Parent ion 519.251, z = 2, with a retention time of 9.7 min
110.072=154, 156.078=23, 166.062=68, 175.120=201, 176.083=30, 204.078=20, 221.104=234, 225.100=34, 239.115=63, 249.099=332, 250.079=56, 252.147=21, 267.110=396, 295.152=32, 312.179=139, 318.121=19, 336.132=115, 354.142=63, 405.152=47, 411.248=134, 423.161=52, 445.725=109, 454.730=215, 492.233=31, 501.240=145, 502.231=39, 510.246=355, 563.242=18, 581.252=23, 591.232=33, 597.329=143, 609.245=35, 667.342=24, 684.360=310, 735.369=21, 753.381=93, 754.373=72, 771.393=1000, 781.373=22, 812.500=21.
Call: EHSSWVHR
Probability: 99%
Explained intensity: 82%
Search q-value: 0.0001
Stretches of unproven order: none
Labelled peaks:
110.072,immonium H
175.120,y_1
225.100,int HS
239.115,a_2
249.099,b_2-H2O
267.110,b_2
295.152,y_2-NH3
312.179,y_2
336.132,b_3-H2O
354.142,b_3
411.248,y_3
423.161,b_4-H2O
445.725,y_7-H2O^2+
454.730,y_7^2+
510.246,prec-H2O^2+
597.329,y_4
609.245,b_5-H2O
684.360,y_5
753.381,y_6-H2O
754.373,y_6-NH3
771.393,y_6

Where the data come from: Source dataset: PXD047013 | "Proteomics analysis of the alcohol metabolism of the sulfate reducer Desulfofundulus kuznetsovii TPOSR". Sample species: Desulfofundulus sp. TPOSR. Conditions of this sample: strain: TPOSR (DSM 110707); genome: GCF_011393055.1; material: cells; treatment: lactate (20 mM) as electron donor; time: mid-exponential phase. Digested with trypsin. The fragmentation method was HCD, and the measurements were made on Orbitrap Exploris 480.